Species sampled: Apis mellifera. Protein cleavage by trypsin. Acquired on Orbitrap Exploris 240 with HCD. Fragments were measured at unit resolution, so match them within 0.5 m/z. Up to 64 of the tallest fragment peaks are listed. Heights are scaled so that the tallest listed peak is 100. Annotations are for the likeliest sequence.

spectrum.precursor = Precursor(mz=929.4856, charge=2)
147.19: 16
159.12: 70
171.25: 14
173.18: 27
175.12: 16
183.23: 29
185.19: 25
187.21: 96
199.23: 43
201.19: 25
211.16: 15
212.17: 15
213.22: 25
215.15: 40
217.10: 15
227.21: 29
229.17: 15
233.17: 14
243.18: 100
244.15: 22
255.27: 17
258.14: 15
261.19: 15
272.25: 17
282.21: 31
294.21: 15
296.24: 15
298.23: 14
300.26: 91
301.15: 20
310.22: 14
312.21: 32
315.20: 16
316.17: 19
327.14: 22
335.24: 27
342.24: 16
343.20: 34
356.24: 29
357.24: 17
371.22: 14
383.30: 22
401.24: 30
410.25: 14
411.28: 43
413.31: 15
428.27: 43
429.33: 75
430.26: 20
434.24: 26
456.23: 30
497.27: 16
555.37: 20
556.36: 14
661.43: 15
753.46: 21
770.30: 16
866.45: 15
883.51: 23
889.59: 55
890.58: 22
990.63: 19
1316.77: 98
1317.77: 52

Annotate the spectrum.
147.19 -> y1 | 335.24 -> y3 | 434.24 -> y4 | 661.43 -> y6 | 889.59 -> y8 | 990.63 -> y9 | 1316.77 -> y12 | 187.21 -> b2 | 300.26 -> b3 | 429.33 -> b4 | 753.46 -> b7 | 282.21 -> b3-H2O | 411.28 -> b4-H2O | 159.12 -> a2 | 272.25 -> a3 | 430.26 -> b4 iso1 | 890.58 -> y8 iso1 | 1317.77 -> y12 iso1

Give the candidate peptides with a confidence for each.
  SVLELPNDTPMNIVTSK | almost certain

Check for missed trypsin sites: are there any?
Count: 0.